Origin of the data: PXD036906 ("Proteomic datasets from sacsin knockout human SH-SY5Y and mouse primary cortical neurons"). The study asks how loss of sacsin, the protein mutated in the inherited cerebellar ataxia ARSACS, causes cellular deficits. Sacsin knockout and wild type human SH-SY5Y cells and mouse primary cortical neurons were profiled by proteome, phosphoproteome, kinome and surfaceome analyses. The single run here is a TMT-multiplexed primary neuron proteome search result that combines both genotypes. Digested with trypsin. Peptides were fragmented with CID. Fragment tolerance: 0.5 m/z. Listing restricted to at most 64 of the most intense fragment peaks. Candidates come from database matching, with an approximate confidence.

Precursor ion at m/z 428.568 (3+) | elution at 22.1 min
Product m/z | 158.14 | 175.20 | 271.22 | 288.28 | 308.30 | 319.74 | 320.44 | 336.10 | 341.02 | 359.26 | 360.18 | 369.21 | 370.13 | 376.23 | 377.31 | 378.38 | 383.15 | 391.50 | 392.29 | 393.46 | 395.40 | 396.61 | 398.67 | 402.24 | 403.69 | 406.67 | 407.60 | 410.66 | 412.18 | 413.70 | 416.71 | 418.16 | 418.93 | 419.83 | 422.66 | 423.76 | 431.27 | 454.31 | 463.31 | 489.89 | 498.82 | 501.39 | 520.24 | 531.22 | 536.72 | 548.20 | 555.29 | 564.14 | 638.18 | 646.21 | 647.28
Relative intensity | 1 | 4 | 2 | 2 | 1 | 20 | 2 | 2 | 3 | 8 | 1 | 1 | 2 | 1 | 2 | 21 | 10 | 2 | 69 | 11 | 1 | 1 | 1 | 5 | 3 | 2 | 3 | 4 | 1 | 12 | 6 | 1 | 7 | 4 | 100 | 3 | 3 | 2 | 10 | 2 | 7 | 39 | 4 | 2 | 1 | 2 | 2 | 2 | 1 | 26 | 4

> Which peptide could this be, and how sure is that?
[TMT6plex]-EATDHAAALR (99%)

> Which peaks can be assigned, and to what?
175.20,y1
501.39,y5
319.74,y6(2+)
377.31,y7(2+)
392.29,b5(2+)
498.82,b8(2+)
555.29,b9(2+)
271.22,y2-NH3
383.15,b5-H2O(2+)
402.24,a2
463.31,y9(2+) or b7(2+)
422.66,precursor-H2O(3+)

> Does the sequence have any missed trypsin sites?
It has none.

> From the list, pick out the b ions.
b5, b8 and b9.

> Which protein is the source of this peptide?
Kazrin (Kazn, Q69ZS8), residues 219 to 228.